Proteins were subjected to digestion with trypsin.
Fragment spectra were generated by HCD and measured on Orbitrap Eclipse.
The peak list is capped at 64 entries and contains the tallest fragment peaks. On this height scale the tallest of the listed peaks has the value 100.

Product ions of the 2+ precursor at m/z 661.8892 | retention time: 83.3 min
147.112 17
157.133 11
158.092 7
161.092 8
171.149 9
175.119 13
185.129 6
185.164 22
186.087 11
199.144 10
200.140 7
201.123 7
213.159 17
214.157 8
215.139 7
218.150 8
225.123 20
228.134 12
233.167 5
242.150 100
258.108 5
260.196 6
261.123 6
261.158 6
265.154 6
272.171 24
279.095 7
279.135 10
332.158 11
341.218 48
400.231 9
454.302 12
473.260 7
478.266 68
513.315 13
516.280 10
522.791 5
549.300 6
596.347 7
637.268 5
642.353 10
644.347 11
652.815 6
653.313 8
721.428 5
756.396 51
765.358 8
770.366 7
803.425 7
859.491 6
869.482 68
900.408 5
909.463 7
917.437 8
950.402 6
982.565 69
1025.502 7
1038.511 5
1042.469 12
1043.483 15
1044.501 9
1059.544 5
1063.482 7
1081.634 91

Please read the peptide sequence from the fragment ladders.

For the precursor at m/z 661.8892 in charge state 2+, the neutral mass is 1321.764 Da.

y series read C-terminus first; origin at water plus a proton (19.018):
y1 175.119: +156.101 = R
y2 272.171: +97.052 = P
y3 400.231: +128.060 = Q
y4 513.315: +113.084 = L/I
y5 642.353: +129.038 = E
y6 756.396: +114.043 = N
y7 869.482: +113.086 = L/I
y8 982.565: +113.083 = L/I
y9 1081.634: +99.069 = V
Step from the final y ion to the whole peptide (MH+): 241.14 = a gap that may be L/I + Q (this step gives no order)

The b ions, taken from the N-terminus, build up from a proton (1.007):
b2 242.150: +241.143 = a gap that may be L/I + Q (this step gives no order)
b3 341.218: +99.068 = V
b4 454.302: +113.084 = L/I

Partial sequence: [241.143]VLLNELQPR. L stands for leucine or isoleucine, which have the same mass.

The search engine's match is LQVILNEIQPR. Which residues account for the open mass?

LQ accounts for the 241.143 gap (calc. 241.143).
The whole peptide comes to 1321.772 Da, against 1321.764 measured.

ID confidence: secure, 99%
Explained peaks:
175.12: y1
272.17: y2
400.23: y3
513.32: y4
642.35: y5
756.40: y6
869.48: y7
982.57: y8
1081.63: y9
242.15: b2
341.22: b3
454.30: b4
158.09: y1-NH3
596.35: y10-H2O^2
225.12: b2-NH3
214.16: a2
185.16: int. VI-CO
200.14: int. QV-CO
213.16: int. VI
228.13: int. QV